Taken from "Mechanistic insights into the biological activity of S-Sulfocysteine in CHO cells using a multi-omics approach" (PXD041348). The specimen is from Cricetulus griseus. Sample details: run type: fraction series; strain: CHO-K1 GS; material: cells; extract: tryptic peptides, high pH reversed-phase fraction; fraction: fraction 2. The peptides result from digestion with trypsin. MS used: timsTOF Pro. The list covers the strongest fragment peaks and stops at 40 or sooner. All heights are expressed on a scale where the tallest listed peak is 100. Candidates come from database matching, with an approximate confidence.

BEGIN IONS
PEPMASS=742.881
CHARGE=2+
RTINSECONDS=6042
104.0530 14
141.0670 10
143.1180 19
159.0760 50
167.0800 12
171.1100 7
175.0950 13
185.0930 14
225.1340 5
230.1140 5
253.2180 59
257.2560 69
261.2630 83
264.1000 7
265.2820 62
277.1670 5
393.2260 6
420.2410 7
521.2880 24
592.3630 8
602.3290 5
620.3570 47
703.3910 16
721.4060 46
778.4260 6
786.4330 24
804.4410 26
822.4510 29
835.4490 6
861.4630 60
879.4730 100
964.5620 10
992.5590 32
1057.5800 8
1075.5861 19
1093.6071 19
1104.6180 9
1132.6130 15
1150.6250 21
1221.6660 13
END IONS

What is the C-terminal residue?
N (asparagine).

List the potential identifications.
(+304.21)-DTVTTGLTGAMN, 99%

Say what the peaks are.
[(104.0530, "imm. M"), (141.0670, "int TG-H2O"), (159.0760, "int TG"), (230.1140, "int TGA"), (264.1000, "y2"), (420.2410, "b1"), (521.2880, "b2"), (592.3630, "a3"), (620.3570, "b3"), (703.3910, "b4-H2O"), (721.4060, "b4"), (804.4410, "b5-H2O"), (822.4510, "b5"), (861.4630, "b6-H2O"), (879.4730, "b6"), (964.5620, "a7"), (992.5590, "b7"), (1075.5861, "b8-H2O"), (1093.6071, "b8"), (1132.6130, "b9-H2O"), (1150.6250, "b9"), (1221.6660, "b10")]

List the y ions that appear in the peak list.
y2.

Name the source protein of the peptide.
Perilipin-4 (Plin4, A0A3L7HKZ8), residues 265 to 276.

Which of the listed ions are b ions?
b1, b2, b3, b4, b5, b6, b7, b8, b9 and b10.